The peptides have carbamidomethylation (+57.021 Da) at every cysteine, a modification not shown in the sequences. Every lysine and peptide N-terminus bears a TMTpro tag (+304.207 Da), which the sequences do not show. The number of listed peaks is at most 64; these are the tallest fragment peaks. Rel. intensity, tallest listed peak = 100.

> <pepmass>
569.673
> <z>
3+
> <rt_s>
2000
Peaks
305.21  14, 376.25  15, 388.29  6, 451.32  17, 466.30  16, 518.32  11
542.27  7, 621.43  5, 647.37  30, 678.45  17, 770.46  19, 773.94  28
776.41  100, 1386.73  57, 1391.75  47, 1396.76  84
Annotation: y1 451.32, y3 621.43, y4 678.45, y6²⁺ 466.30, b1 376.25, b3 518.32, b4 647.37, b5 776.41, cleaved tag 305.21
Call: AAAEEPRGGLK (very high)
Molecular formula: C62[13C]14H129N17[15N]4O22; Theoretical neutral mass: 1705.9972 Da; Protein: AF4/FMR2 family member 4 (AFF4, Q9UHB7); Precursor neutral mass: 1705.997 Da

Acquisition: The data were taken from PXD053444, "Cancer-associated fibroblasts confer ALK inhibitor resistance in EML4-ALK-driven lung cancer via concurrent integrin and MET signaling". The analysed material came from Homo sapiens. The protein sample was treated with trypsin for digestion. The instrument was Q Exactive.